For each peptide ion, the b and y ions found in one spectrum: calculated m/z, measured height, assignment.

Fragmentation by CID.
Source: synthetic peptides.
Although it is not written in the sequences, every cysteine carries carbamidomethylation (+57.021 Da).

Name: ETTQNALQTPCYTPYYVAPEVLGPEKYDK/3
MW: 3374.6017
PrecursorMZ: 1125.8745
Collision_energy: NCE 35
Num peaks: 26
637.835 5 y(11)++
645.284 2 b(6)
673.354 4 y(12)++
722.888 6 y(13)++
758.368 3 b(7)
804.419 2 y(14)++
836.415 4 y(7)
886.427 5 b(8)
934.477 15 y(16)++
949.499 3 y(8)
985.001 3 y(17)++
987.474 7 b(9)
1048.567 2 y(9)
1066.533 2 y(18)++
1146.548 1 y(19)++
1195.075 100 y(20)++
1245.599 62 y(21)++
1274.663 6 y(11)
1309.628 21 y(22)++
1345.700 4 y(12)
1366.170 25 y(23)++
1401.688 10 y(24)++
1444.768 1 y(13)
1458.710 10 y(25)++
1508.669 1 b(13)
1867.948 1 y(16)

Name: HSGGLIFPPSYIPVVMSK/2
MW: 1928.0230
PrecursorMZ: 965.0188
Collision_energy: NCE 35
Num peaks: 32
365.185 3 y(3)
452.225 5 b(5)
464.254 3 y(4)
497.261 1 b(10)++
565.309 21 b(6)
609.334 4 y(11)++
660.375 23 y(6)
683.861 3 b(13)++
712.378 61 b(7)
773.459 3 y(7)
782.930 3 b(15)++
795.952 2 y(14)++
809.430 4 b(8)
824.463 1 y(15)++
848.450 1 b(16)++
852.973 1 y(16)++
891.966 1 b(17)++
906.483 2 b(9)
936.522 4 y(8)
1023.554 1 y(9)
1120.607 4 y(10)
1156.579 4 b(11)
1217.660 100 y(11)
1269.663 27 b(12)
1364.728 40 y(12)
1366.715 1 b(13)
1465.784 2 b(14)
1477.812 11 y(13)
1564.852 6 b(15)
1647.918 1 y(15)
1695.893 2 b(16)
1704.939 7 y(16)

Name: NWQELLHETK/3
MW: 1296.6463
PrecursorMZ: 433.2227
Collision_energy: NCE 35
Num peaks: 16
248.160 18 y(2)
257.635 10 y(4)++
301.130 25 b(2)
314.177 5 y(5)++
370.719 11 y(6)++
377.203 4 y(3)
461.233 3 b(7)++
499.269 100 y(8)++
514.262 10 y(4)
525.754 9 b(8)++
558.231 3 b(4)
576.278 8 b(9)++
592.309 30 y(9)++
627.346 4 y(5)
671.315 2 b(5)
740.430 2 y(6)

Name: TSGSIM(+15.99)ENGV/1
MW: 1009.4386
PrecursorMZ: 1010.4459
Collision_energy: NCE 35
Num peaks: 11
418.193 3 y(4)
446.225 6 b(5)
565.229 100 y(5)
593.260 21 b(6)
678.313 20 y(6)
722.303 42 b(7)
765.345 17 y(7)
822.366 73 y(8)
836.345 70 b(8)
893.367 54 b(9)
909.398 10 y(9)